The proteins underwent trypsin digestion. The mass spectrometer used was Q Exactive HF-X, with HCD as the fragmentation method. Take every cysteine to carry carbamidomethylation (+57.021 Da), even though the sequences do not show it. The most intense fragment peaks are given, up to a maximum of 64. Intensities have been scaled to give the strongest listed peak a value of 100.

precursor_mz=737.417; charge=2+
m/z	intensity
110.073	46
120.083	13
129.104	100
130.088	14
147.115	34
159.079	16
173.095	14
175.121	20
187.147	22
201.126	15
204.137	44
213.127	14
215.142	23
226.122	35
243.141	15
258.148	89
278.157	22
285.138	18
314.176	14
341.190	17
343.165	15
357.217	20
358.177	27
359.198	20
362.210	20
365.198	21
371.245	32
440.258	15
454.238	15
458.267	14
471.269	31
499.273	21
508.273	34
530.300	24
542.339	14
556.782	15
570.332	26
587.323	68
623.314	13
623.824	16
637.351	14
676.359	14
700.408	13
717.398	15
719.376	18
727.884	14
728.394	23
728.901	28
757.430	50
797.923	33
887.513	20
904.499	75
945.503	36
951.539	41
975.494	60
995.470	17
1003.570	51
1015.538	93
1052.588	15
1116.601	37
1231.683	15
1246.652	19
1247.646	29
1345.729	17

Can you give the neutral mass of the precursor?
The calculation (m/z − 1.00728) × 2 returns 1472.819 Da.

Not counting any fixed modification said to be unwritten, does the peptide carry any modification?
No modifications to list.

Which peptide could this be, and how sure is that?
KNDIVFGIGPAGTGK (99%)

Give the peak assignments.
y1 147.12
y2 204.14
y4 362.21
y6 530.30
y7 587.32
y8 700.41
y9 757.43
y10 904.50
y11 1003.57
y13 1231.68
y14 1345.73
b3 358.18
b5 570.33
b6 717.40
b8 887.51
y1-H2O 129.10
y1-NH3 130.09
b2-NH3 226.12
b4-NH3 454.24
a5 542.34
prec-NH3²⁺ 728.90
int. NDI 343.17
imm. F 120.08

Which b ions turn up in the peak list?
b3, b5, b6 and b8.

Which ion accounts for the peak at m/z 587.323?
The signal at m/z 587.323 is annotated y7: the last 7 residues (GPAGTGK), charge 1+.